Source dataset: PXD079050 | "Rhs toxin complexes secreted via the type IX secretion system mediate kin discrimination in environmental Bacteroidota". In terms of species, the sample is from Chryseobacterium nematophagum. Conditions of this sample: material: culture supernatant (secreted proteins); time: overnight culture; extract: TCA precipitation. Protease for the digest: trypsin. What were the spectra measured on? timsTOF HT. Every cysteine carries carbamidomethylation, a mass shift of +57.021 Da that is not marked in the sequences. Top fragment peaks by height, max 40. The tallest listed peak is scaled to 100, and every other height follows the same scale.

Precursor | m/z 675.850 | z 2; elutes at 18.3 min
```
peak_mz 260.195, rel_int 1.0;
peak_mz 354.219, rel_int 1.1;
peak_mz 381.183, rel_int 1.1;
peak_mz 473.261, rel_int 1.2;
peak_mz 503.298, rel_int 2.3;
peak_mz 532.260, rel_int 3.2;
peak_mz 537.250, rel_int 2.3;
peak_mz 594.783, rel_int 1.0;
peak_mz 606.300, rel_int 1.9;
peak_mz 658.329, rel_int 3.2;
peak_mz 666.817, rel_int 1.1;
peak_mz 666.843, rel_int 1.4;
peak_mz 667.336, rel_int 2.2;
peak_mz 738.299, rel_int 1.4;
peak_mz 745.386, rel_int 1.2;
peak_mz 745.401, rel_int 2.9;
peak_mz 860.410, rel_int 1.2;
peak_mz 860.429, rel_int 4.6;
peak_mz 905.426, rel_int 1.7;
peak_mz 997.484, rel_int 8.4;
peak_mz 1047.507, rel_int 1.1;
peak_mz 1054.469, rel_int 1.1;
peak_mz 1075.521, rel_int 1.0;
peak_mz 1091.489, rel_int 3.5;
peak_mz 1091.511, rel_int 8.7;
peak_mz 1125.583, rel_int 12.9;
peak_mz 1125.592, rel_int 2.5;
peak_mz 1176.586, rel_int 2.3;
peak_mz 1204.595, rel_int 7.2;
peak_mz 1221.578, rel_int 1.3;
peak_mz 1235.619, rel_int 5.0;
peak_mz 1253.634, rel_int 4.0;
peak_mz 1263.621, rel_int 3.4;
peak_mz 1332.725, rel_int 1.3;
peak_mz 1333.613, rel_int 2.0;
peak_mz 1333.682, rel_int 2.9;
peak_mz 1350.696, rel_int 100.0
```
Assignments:
y2: 260.20
b3: 354.22
b4-H2O: 473.26
y4: 503.30
b9-H2O²⁺: 537.25
b5: 606.30
parent-H2O²⁺: 666.84
parent-NH3²⁺: 667.34
y6: 745.40
y7: 860.43
b8: 905.43
y8: 997.48
b9: 1091.51
y9: 1125.58
a10: 1176.59
b10: 1204.60
y10-H2O: 1235.62
y10: 1253.63
parent: 1350.70
Best candidate: PQKHDNQGWIK (99%)
Modified residues: none
Molecular formula: C60H91N19O17
Monoisotopic mass: 1349.6840 Da
Share of listed intensity explained: 84%
Bond coverage: 9 of 10
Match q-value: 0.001
Protein: Cytochrome C (D1631_04240, A0A3M7TCC1)
Protein positions: 56-66
Organism: Chryseobacterium nematophagum
Order taken from the database: N6-Q7